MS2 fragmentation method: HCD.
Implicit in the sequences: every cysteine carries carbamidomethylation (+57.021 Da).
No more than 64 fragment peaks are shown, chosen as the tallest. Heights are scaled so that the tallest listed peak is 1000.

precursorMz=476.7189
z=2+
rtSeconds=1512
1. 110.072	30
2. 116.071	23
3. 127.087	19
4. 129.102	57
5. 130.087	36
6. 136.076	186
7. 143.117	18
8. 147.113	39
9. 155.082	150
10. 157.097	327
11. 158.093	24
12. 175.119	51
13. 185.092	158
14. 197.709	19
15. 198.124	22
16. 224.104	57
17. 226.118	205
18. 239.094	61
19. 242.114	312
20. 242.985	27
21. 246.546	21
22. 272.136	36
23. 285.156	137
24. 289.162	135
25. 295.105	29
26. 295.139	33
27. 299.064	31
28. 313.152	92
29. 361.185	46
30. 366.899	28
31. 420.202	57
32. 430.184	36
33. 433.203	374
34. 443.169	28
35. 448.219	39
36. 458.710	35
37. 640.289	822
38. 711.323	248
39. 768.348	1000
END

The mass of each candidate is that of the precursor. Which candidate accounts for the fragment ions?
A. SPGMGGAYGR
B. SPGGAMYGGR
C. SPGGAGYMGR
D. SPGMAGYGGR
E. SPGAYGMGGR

E: SPGAYGMGGR.

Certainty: confident
Marked peaks: {"y(8)": 768.348, "y(6)": 640.289, "y(9)++": 433.203, "a(2)": 157.097, "b(3)": 242.114, "y(7)": 711.323, "internal PGA": 226.118, "imm. Y": 136.076, "b(2)": 185.092, "internal PG": 155.082, "a(4)": 285.156, "y(3)": 289.162, "b(4)": 313.152, "y(4)": 420.202, "b(3)-H2O": 224.104, "y(1)": 175.119, "y(3)-NH3": 272.136, "b(4)-H2O": 295.139, "y(1)-NH3": 158.093, "internal PG-CO": 127.087}